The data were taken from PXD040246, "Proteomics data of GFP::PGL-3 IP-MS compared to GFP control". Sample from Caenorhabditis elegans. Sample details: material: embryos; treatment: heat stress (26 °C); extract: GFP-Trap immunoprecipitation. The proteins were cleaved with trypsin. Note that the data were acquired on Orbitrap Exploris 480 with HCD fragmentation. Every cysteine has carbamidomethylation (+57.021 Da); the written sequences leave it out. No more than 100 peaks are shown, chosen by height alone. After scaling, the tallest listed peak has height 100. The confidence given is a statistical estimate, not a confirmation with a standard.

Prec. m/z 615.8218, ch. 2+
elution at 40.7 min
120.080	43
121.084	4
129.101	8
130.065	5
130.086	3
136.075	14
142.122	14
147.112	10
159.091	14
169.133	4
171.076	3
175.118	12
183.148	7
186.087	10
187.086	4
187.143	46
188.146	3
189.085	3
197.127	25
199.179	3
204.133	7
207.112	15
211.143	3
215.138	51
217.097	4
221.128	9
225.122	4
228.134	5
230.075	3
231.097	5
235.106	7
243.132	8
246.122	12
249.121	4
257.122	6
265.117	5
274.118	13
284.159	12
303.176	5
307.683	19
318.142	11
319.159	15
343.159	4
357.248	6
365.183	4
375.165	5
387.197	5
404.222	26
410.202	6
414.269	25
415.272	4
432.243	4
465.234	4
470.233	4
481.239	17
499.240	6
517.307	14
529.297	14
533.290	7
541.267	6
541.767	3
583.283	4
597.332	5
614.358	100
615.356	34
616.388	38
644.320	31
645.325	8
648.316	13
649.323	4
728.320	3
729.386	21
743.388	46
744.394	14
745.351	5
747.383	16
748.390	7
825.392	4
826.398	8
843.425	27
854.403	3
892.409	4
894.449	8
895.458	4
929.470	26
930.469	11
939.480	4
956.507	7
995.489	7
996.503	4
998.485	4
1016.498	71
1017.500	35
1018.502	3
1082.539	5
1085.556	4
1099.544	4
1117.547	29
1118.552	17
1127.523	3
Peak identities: y_1 +K (147.112), y_3 +PL (357.248), y_4 +G (414.269), y_5 +D (529.297), y_6 +D (644.320), y_7 +V (743.388), y_8 +W (929.470), y_8++ (465.234), y_9 +S (1016.498), y_10 +T (1117.547), b_2 +IT (215.138), y_1-H2O (129.101), y_1-NH3 (130.086), y_9-H2O (998.485), y_10-H2O (1099.544), b_2-H2O (197.127), b_3-H2O (284.159), b_4-H2O (470.233), a_2 (187.143), int TS-H2O (171.076), int PL-CO (183.148), int TS (189.085), int PL (211.143), int SW-CO (246.122), int SW (274.118), int TSW (375.165), imm W (159.091), a_2 M+1 (188.146), y_4 M+1 (415.272), y_6 M+1 (645.325), y_7 M+1 (744.394), y_8 M+1 (930.469), y_9 M+1 (1017.500), y_9 M+2 (1018.502), y_10 M+1 (1118.552)
Proposed sequence: ITSWVDDGPLK
Confidence: near certain
Modifications: none; From protein: Cullin-5 (cul-5, Q23639); Residues: 38-48; Organism: Caenorhabditis elegans; Observed mass: 1229.629 Da